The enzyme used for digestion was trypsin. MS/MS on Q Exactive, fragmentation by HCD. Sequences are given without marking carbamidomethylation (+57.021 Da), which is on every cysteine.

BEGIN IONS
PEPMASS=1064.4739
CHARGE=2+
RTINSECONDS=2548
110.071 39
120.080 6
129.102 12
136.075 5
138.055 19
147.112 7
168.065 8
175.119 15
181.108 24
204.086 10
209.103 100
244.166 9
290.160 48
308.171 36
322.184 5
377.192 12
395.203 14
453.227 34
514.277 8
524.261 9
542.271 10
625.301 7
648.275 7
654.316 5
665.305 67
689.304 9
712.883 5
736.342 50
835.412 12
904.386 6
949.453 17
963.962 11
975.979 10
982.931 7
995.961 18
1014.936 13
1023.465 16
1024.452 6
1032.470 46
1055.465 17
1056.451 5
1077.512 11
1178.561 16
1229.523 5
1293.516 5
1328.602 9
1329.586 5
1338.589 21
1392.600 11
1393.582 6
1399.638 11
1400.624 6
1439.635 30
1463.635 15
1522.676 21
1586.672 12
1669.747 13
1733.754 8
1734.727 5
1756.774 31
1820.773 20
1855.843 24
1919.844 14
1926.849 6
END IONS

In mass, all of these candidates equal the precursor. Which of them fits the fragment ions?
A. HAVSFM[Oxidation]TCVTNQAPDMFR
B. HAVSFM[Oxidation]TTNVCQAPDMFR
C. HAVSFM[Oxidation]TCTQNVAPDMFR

Option C: HAVSFM[Oxidation]TCTQNVAPDMFR.

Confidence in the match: confident
Fragment matches:
110.071 → imm. H
120.080 → imm. F
175.119 → y1
181.108 → a2
209.103 → b2
290.160 → b3-H2O
308.171 → b3
322.184 → y2
377.192 → b4-H2O
395.203 → b4
453.227 → y3
514.277 → a5
524.261 → b5-H2O
542.271 → b5
648.275 → y5-NH3
665.305 → y5
689.304 → b6
736.342 → y6
835.412 → y7
949.453 → y8
1032.470 → prec-CH4SO++
1055.465 → prec-H2O++
1077.512 → y9
1178.561 → y10
1328.602 → b12-CH4SO
1338.589 → y11
1392.600 → b12
1399.638 → b13-CH4SO
1439.635 → y12
1463.635 → b13
1522.676 → y13-CH4SO
1586.672 → y13
1669.747 → y14-CH4SO
1733.754 → y14
1756.774 → y15-CH4SO
1820.773 → y15
1855.843 → y16-CH4SO
1919.844 → y16